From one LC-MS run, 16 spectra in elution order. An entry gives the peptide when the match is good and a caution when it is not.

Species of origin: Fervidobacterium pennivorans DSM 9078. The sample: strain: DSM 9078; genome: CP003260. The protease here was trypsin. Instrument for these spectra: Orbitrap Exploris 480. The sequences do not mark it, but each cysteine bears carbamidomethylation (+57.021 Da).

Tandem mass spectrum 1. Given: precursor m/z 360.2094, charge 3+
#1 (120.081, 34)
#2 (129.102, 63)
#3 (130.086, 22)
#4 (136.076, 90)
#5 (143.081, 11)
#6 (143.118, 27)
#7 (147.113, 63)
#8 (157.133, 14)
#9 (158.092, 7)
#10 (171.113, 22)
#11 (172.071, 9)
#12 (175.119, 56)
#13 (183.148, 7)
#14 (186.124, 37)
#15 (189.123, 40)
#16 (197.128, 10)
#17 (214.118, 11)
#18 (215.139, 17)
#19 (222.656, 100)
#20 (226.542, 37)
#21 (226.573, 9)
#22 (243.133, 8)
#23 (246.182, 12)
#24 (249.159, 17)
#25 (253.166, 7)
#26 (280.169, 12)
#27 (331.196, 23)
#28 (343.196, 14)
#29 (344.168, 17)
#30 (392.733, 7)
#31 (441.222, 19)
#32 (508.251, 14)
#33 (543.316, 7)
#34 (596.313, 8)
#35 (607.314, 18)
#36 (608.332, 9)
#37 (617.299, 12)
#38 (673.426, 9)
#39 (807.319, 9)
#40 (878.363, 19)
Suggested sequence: YIELTKPSK (confidence 55%)
Peaks accounted for:
y1	147.113
y3	331.196
y6	673.426
y1-H2O	129.102
y1-NH3	130.086
y5-NH3	543.316
y7-H2O++	392.733
a2	249.159
Y immonium	136.076

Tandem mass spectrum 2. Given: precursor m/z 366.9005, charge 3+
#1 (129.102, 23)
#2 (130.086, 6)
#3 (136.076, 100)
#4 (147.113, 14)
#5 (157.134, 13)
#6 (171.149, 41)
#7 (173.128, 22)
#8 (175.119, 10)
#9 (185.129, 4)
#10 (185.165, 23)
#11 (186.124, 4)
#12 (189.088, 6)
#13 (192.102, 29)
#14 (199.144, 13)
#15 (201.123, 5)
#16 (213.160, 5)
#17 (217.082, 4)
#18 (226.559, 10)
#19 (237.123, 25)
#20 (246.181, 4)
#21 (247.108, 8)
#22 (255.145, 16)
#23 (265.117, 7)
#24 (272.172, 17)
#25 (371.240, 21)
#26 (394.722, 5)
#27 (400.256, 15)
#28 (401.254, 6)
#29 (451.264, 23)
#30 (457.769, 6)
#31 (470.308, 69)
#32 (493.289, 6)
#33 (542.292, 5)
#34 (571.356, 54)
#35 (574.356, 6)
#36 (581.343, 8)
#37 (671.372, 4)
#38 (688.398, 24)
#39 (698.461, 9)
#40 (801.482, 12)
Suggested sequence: unassigned

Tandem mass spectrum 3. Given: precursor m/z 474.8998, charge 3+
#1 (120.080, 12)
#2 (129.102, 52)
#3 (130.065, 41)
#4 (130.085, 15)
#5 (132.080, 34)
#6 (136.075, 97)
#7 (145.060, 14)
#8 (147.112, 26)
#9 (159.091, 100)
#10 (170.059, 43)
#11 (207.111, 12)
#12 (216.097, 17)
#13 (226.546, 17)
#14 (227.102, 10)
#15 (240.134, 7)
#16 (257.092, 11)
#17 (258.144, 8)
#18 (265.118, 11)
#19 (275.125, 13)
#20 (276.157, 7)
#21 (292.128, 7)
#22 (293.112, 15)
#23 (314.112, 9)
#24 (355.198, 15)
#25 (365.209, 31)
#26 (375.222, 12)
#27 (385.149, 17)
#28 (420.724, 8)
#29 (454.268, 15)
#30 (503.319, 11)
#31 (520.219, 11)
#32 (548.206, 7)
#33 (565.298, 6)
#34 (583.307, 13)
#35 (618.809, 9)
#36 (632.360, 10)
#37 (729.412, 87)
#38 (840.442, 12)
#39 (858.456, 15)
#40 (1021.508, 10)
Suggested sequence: none found

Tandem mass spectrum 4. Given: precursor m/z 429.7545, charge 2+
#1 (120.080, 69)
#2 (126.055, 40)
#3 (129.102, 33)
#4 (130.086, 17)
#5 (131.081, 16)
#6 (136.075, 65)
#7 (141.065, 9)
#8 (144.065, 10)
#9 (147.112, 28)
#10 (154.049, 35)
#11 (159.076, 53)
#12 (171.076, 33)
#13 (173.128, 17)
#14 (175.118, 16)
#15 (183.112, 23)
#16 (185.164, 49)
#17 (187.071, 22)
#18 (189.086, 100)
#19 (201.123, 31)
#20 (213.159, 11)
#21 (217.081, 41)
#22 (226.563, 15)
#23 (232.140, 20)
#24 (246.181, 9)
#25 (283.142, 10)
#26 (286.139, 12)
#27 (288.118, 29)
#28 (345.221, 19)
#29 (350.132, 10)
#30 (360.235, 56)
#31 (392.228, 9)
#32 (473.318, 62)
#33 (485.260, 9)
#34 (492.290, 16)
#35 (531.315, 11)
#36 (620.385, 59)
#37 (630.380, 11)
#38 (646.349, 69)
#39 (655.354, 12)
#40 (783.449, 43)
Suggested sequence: LVSALAER (confidence 80%)
Peaks accounted for:
y1	175.118
y6	646.349
b2	213.159
a2	185.164

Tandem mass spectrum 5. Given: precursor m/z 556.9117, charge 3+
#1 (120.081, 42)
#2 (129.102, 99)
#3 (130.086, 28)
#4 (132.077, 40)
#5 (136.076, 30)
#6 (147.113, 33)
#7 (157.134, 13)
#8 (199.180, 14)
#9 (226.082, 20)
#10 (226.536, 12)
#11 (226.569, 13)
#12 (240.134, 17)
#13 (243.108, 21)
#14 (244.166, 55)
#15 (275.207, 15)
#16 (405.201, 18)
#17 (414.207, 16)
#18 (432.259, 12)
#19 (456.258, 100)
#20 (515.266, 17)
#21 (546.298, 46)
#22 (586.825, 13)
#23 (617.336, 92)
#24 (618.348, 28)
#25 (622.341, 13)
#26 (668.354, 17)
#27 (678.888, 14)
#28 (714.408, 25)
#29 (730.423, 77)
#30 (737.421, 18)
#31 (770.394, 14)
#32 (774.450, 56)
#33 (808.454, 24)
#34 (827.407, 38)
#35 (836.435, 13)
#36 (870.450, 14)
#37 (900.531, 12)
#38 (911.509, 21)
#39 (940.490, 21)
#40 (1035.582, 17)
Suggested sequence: HYLMAMEDLM(ox)NER (confidence 20%); or YDGDEFGYEEFAVK (confidence 20%); or HYLM(ox)AMEDLMNER (confidence 5%); or HYLMAM(ox)EDLMNER (confidence 5%)
Peaks accounted for for the first candidate:
b3	414.207
Y immonium	136.076

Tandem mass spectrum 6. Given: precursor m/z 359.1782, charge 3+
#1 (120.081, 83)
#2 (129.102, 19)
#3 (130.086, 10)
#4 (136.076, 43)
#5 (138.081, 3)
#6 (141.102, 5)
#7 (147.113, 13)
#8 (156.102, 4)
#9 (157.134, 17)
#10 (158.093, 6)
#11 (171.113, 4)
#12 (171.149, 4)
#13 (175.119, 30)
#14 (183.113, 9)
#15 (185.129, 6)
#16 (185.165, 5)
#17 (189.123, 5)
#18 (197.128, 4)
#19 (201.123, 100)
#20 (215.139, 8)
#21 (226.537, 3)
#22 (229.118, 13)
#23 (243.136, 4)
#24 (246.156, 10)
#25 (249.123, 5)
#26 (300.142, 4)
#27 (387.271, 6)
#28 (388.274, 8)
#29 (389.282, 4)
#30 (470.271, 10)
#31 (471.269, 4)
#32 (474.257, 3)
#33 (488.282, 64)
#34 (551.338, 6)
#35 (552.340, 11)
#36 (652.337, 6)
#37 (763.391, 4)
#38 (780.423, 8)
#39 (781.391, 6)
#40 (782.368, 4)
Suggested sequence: FFESRFDK (confidence 70%)
Peaks accounted for:
y1	147.113
y5	652.337
y6	781.391
y1-H2O	129.102
y1-NH3	130.086
F immonium	120.081

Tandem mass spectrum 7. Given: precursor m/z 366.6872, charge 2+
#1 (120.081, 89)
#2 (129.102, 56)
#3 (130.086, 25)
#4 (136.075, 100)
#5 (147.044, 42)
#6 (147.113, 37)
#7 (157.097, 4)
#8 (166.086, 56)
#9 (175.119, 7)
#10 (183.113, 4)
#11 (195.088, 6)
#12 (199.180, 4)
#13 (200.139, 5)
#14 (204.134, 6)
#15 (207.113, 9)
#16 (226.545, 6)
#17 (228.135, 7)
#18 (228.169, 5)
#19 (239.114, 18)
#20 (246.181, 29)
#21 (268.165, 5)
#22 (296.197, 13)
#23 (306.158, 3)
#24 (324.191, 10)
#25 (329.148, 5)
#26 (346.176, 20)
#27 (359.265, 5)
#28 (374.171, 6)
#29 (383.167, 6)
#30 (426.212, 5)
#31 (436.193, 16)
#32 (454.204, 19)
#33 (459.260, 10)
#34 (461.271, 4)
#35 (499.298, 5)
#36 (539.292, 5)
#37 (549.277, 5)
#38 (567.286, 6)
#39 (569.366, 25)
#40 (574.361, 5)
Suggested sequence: unknown

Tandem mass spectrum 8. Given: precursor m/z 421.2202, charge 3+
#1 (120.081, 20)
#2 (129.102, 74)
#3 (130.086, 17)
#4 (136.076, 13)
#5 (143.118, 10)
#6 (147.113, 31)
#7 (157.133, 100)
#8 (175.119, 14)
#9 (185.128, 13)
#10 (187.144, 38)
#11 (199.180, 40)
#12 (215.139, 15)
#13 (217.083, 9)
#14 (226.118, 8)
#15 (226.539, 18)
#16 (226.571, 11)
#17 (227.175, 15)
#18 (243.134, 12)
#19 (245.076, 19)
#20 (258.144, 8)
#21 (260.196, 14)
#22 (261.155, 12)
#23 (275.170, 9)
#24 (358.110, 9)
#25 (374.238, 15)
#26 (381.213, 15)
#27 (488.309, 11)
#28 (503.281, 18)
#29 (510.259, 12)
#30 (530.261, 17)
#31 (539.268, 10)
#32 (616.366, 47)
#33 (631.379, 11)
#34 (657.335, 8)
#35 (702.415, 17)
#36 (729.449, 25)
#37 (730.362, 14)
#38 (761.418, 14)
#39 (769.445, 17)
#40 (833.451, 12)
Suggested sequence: AIEDMAKELNK (confidence 99%)
Share of listed intensity explained: 44% | Protein match: Carbohydrate ABC transporter substrate-binding protein, CUT1 family (Ferpe_0504, H9UAU9) | Protein positions: 402-412
Peaks accounted for:
y1	147.113
y2	261.155
y3	374.238
y4	503.281
y5	631.379
y6	702.415
y7	833.451
y9++	539.268
b2	185.128
y1-H2O	129.102
y1-NH3	130.086
y9-H2O++	530.261
a2	157.133

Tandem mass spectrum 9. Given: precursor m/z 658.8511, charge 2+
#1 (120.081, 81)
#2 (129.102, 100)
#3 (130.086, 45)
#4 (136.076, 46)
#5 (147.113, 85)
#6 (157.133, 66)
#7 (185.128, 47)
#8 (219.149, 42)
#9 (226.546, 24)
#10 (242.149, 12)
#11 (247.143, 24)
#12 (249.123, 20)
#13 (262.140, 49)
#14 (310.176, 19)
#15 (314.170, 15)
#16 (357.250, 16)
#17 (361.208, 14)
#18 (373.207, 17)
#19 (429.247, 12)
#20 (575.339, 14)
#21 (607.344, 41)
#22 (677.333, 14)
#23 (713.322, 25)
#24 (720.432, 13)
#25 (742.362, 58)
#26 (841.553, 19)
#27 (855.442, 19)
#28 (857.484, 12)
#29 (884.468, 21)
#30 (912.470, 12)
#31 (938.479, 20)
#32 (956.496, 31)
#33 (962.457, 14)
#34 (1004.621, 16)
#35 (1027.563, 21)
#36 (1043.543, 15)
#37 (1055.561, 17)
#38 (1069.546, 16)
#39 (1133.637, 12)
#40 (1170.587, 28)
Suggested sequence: GRQVWDLTVDK (confidence 98%)
Share of listed intensity explained: 44% | Protein match: NADH:ubiquinone oxidoreductase, NADH-binding (51 kD) subunit (Ferpe_1116, H9UCH4) | Protein positions: 83-93
Peaks accounted for:
y1	147.113
y2	262.140
y3	361.208
y5	575.339
b5++	314.170
b6	742.362
b7	855.442
b8	956.496
b9	1055.561
b10	1170.587
y1-H2O	129.102
y1-NH3	130.086
b8-H2O	938.479
a9	1027.563

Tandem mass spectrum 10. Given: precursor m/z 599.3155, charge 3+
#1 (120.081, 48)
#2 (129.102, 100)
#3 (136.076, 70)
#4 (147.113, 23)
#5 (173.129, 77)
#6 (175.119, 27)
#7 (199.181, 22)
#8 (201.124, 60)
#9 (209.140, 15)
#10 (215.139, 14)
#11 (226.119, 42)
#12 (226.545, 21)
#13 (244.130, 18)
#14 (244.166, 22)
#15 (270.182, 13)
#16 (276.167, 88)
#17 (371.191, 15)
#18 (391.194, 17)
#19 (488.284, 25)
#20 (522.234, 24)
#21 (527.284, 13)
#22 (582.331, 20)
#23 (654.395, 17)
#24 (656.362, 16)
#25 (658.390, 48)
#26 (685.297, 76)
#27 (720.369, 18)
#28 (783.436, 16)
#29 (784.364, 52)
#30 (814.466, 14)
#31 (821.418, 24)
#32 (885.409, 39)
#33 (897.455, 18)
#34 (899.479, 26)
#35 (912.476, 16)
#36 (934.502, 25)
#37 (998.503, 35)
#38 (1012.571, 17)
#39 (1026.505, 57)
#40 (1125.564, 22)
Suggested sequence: GSVLGEKVELVYMDTR (confidence 99%)
Share of listed intensity explained: 45% | Protein match: Amino acid/amide ABC transporter substrate-binding protein, HAAT family (Ferpe_1258, H9UCU5) | Protein positions: 56-71
Peaks accounted for:
y1	175.119
y2	276.167
y3	391.194
y4	522.234
y5	685.297
y6	784.364
y7	897.455
y8	1026.505
y9	1125.564
y12++	720.369
b3	244.130
b9	899.479
b10	1012.571
b3-H2O	226.119
internal-VLG	270.182
Y immonium	136.076

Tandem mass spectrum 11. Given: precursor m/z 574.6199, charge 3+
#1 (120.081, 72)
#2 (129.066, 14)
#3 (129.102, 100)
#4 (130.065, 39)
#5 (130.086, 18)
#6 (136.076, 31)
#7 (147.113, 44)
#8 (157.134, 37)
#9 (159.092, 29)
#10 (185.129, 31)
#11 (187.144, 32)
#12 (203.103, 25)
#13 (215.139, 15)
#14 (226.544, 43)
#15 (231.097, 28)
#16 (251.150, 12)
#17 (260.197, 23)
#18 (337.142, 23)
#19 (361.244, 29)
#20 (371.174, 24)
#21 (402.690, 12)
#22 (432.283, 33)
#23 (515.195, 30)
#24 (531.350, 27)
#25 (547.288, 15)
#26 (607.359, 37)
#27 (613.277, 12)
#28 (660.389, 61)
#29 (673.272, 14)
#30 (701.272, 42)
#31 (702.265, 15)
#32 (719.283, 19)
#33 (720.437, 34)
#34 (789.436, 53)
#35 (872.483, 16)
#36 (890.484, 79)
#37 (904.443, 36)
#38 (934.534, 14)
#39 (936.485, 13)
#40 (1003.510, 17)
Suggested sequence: ECKDWITEEVATLK (confidence 99%)
Share of listed intensity explained: 55% | Protein match: ATPase (Ferpe_0159, H9U9W9) | Protein positions: 110-123
Peaks accounted for:
y1	147.113
y2	260.197
y3	361.244
y4	432.283
y5	531.350
y6	660.389
y7	789.436
y8	890.484
b5	719.283
y1-H2O	129.102
y1-NH3	130.086
b4-H2O	515.195
b5-H2O	701.272
internal-IT-CO	187.144
internal-TE-CO	203.103
internal-IT	215.139
internal-TE	231.097
W immonium	159.092
Probably mixed in: KYGPTIEDVLANFKK, 3+, precursor 574.99. Ions: b5 547.288, y5 607.359, y6 720.437, b8 904.443, y8 934.534, b9 1003.510

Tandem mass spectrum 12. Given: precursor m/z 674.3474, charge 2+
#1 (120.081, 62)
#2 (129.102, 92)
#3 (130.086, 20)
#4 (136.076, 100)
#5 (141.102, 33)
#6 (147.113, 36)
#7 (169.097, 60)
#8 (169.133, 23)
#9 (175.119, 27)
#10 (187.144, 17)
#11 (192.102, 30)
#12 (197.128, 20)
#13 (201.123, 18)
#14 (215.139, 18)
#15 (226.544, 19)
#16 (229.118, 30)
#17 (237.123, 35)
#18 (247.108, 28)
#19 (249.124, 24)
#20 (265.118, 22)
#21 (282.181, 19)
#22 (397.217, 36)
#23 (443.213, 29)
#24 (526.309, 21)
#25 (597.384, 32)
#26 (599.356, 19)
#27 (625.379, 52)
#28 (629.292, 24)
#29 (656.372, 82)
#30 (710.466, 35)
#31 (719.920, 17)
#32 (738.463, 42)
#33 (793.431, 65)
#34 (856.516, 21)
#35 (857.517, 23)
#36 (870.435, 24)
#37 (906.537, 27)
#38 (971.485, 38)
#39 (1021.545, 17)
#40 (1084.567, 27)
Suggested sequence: unknown

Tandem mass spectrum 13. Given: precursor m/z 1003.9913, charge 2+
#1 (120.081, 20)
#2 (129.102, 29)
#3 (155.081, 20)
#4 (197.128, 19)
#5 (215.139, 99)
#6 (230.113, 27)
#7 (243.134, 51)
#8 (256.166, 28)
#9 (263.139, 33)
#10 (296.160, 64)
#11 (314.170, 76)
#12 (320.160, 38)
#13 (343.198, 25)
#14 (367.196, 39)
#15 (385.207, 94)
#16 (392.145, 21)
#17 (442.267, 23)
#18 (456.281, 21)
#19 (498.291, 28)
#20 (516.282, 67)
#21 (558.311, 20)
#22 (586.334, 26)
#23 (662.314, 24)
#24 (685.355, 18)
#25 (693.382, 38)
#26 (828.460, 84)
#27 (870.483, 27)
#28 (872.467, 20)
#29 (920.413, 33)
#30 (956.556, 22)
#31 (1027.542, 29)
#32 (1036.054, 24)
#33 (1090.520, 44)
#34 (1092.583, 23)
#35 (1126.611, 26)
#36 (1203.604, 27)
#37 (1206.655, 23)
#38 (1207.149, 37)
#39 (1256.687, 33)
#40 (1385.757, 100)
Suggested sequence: FEDVDVVIGLGGGSPMDTAK (confidence 90%)
Share of listed intensity explained: 13% | Protein match: Alcohol dehydrogenase, class IV (Ferpe_1132, H9UCJ0) | Protein positions: 78-97
Peaks accounted for:
y6	662.314
y10	920.413
y12	1090.520
y13	1203.604
b3	392.145
y1-H2O	129.102
F immonium	120.081

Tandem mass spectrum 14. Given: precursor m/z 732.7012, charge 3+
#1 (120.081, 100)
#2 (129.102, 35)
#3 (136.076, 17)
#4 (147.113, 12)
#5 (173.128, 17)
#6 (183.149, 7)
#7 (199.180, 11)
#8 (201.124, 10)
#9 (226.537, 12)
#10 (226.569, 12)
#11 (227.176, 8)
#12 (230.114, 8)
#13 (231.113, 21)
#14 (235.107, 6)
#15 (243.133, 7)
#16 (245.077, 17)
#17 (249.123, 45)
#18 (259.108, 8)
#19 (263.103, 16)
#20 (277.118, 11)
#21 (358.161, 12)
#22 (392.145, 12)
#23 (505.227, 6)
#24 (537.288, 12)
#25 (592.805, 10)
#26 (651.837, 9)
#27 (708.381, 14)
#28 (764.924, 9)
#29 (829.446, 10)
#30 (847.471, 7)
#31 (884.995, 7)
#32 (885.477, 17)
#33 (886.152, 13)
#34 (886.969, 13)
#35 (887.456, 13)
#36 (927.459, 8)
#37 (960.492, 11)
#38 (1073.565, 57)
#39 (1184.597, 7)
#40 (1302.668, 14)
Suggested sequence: EFFDELLTQPEKELCGIK (confidence 99%)
Share of listed intensity explained: 74% | Protein match: Tetratricopeptide repeat protein (Ferpe_1288, H9UCX5) | Protein positions: 342-359
Peaks accounted for:
y1	147.113
y7	847.471
y9	1073.565
y9++	537.288
y11	1302.668
y11++	651.837
y12++	708.381
y13++	764.924
y14++	829.446
y16++	960.492
b2	277.118
y1-H2O	129.102
y10-NH3	1184.597
y10-NH3++	592.805
b2-H2O	259.108
a2	249.123
internal-LL-CO	199.180
internal-LL	227.176
internal-TQ	230.114
internal-FD-CO	235.107
internal-EL	243.133
internal-DE	245.077
internal-FD	263.103
internal-DEL	358.161
internal-FDE	392.145
internal-FDEL	505.227
F immonium	120.081

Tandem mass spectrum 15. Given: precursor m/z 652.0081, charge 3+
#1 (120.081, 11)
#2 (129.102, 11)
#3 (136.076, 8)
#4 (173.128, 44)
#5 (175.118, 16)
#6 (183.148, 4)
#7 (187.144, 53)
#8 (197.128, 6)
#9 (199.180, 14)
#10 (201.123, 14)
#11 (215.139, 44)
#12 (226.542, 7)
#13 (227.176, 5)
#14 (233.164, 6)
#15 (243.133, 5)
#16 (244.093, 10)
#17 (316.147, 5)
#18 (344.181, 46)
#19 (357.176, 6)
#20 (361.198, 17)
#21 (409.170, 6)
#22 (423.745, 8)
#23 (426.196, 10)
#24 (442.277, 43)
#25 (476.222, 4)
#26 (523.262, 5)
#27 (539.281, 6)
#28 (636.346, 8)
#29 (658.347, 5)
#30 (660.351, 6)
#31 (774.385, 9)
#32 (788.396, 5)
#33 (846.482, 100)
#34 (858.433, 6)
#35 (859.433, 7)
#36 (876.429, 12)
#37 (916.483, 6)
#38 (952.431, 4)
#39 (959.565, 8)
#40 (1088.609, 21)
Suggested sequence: IFTTKFDDVLNAIDWR (confidence 85%)
Share of listed intensity explained: 12% | Protein match: Mpv17 / PMP22 family (Ferpe_0534, H9UAX9) | Protein positions: 165-180
Peaks accounted for:
y1	175.118
y2	361.198
y3	476.222
y5	660.351
y6	774.385
b14-H2O++	788.396
a2	233.164
F immonium	120.081

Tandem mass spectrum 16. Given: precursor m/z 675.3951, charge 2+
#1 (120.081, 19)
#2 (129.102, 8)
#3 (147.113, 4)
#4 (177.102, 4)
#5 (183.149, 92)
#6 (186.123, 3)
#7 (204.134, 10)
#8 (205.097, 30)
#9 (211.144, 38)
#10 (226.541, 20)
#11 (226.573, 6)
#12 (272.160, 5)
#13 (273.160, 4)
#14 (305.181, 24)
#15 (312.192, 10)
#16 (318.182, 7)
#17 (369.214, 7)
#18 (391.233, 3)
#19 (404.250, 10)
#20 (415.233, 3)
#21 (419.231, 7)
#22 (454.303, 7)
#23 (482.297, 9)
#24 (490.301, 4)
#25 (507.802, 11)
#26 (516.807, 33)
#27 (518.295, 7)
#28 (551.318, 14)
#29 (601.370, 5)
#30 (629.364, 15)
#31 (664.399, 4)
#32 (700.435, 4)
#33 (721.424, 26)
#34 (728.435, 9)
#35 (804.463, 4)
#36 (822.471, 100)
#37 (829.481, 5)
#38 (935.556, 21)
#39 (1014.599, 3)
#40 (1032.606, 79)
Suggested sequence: FGIPITGLFVTGK (confidence 85%); or FGIPITGIFVTGK (confidence 15%)
The sequence fits with Ile and with Leu.
Share of listed intensity explained: 90% | Protein match: ABC-type nitrate/sulfonate/bicarbonate transport system, periplasmic component (Ferpe_0283, H9UA81) | Protein positions: 207-219
Peaks accounted for for the first candidate:
y1	147.113
y2	204.134
y3	305.181
y4	404.250
y5	551.318
y6	664.399
y7	721.424
y8	822.471
y9	935.556
y10	1032.606
y10++	516.807
b2	205.097
b3	318.182
b4	415.233
b6	629.364
y1-H2O	129.102
y2-H2O	186.123
y8-H2O	804.463
y10-H2O	1014.599
y10-H2O++	507.802
a2	177.102
a6	601.370
internal-IP-CO	183.149
internal-IP	211.144
internal-ITG	272.160
internal-PIT	312.192
internal-PITG	369.214
internal-TGLF	419.231
internal-PITGL	482.297
F immonium	120.081